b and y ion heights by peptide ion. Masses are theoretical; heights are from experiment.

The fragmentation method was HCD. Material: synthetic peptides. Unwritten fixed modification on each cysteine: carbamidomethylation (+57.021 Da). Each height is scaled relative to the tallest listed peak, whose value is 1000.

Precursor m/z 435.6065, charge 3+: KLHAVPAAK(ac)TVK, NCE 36
147.113 = 330 (y1); 190.126 = 110 (b3++)
225.645 = 90 (b4++); 242.186 = 90 (b2)
246.181 = 170 (y2); 275.179 = 70 (b5++)
323.705 = 40 (b6++); 347.229 = 380 (y3)
378.734 = 480 (y7++); 379.245 = 610 (b3)
450.282 = 750 (b4); 517.334 = 350 (y4)
532.317 = 100 (y10++); 549.351 = 290 (b5)
588.372 = 730 (y5); 659.409 = 1000 (y6)
717.441 = 20 (b7); 756.461 = 750 (y7)
855.530 = 10 (y8)

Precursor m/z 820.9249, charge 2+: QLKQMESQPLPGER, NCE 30
175.119 = 177 (y1); 242.150 = 137 (b2)
361.183 = 59 (y3); 370.245 = 98 (b3)
458.236 = 980 (y4); 498.303 = 98 (b4)
571.320 = 78 (y5); 629.344 = 59 (b5)
668.373 = 1000 (y6); 700.354 = 510 (y12++)
758.387 = 39 (b6); 796.431 = 118 (y7)
845.419 = 59 (b7); 883.463 = 510 (y8)
973.477 = 39 (b8); 1012.506 = 431 (y9)
1143.546 = 627 (y10); 1183.614 = 39 (b10)
1271.605 = 549 (y11); 1399.700 = 216 (y12)

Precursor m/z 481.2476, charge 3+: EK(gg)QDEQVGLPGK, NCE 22
147.113 = 20 (y1); 204.134 = 20 (y2)
285.684 = 80 (y6++); 301.187 = 500 (y3)
349.713 = 50 (y7++); 372.662 = 70 (b5++)
414.271 = 70 (y4); 436.691 = 180 (b6++)
471.293 = 1000 (y5); 486.225 = 60 (b7++)
500.246 = 30 (b3); 514.736 = 20 (b8++)
535.777 = 10 (y10++); 570.361 = 510 (y6)
615.273 = 60 (b4); 698.420 = 110 (y7)
744.316 = 120 (b5); 872.374 = 290 (b6)
1028.464 = 30 (b8)

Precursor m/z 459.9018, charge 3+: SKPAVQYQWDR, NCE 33
175.119 = 560 (y1); 216.134 = 230 (b2)
242.150 = 40 (b5++); 290.146 = 230 (y2)
306.179 = 60 (b6++); 384.224 = 210 (b4)
476.225 = 1000 (y3); 483.293 = 220 (b5)
581.786 = 40 (y9++); 604.284 = 660 (y4)
611.351 = 150 (b6); 767.347 = 850 (y5)
774.414 = 20 (b7); 895.406 = 190 (y6)
994.474 = 90 (y7); 1065.511 = 70 (y8)

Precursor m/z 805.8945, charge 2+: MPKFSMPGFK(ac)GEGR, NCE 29
175.119 = 20 (y1); 229.101 = 70 (b2)
232.140 = 60 (y2); 357.195 = 150 (b3)
418.204 = 60 (y4); 504.264 = 190 (b4)
591.296 = 150 (b5); 691.848 = 320 (y12++)
722.336 = 200 (b6); 740.374 = 320 (y13++)
792.400 = 60 (y7); 889.453 = 1000 (y8)
1020.493 = 200 (y9); 1107.525 = 480 (y10)
1254.594 = 470 (y11); 1379.649 = 20 (b12)
1382.688 = 120 (y12)

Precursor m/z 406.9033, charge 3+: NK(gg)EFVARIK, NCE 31
147.113 = 110 (y1); 243.619 = 20 (b3++)
244.171 = 50 (y4++); 260.197 = 40 (y2)
293.705 = 100 (y5++); 357.188 = 100 (b2)
367.240 = 160 (y6++); 416.298 = 110 (y3)
431.761 = 190 (y7++); 486.231 = 110 (b3)
487.335 = 1000 (y4); 552.830 = 230 (y8++)
586.404 = 630 (y5); 633.299 = 40 (b4)
733.472 = 450 (y6); 862.515 = 250 (y7)

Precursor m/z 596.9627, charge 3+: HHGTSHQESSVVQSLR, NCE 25
275.125 = 455 (b2); 329.146 = 91 (b6++)
393.176 = 545 (b7++); 457.697 = 455 (b8++)
501.213 = 182 (b9++); 503.294 = 182 (y4)
544.729 = 182 (b10++); 566.801 = 91 (y10++)
594.263 = 182 (b11++); 602.362 = 364 (y5)
643.797 = 91 (b12++); 657.285 = 182 (b6)
701.430 = 182 (y6); 757.882 = 1000 (y14++)
788.462 = 182 (y7); 826.411 = 364 (y15++)
875.495 = 455 (y8); 1004.537 = 364 (y9)